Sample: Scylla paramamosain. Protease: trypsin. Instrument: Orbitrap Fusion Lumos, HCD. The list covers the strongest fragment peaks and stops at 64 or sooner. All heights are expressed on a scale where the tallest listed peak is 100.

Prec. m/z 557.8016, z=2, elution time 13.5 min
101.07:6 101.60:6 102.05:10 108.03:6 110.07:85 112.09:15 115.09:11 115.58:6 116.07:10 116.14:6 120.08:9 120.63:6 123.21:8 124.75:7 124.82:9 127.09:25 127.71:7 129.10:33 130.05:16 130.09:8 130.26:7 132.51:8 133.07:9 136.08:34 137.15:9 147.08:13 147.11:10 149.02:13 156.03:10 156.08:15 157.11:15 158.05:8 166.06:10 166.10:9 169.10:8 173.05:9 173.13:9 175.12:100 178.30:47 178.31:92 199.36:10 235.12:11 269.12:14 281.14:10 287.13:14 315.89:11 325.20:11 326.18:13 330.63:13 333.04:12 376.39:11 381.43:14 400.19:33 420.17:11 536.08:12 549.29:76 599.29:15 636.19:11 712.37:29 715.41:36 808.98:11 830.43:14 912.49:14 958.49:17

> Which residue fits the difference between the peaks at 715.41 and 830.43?
The match is aspartate (D): gap 115.02, residue mass 115.03.

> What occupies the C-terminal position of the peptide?
Arginine, R.

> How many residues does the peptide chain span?
9 residues long.

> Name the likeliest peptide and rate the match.
1. RQDQALVER: 0.99

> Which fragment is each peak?
101.07 (immonium Q), 102.05 (immonium E), 112.09 (immonium R-NH3), 157.11 (y1-H2O), 175.12 (y1), 287.13 (y2-NH3), 400.19 (b3), 549.29 (prec-NH3++), 599.29 (b5), 712.37 (b6), 715.41 (y6), 830.43 (y7), 958.49 (y8)

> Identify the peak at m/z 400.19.
The ion observed at m/z 400.19 is b3. It represents the first 3 residues (RQD), charge 1+.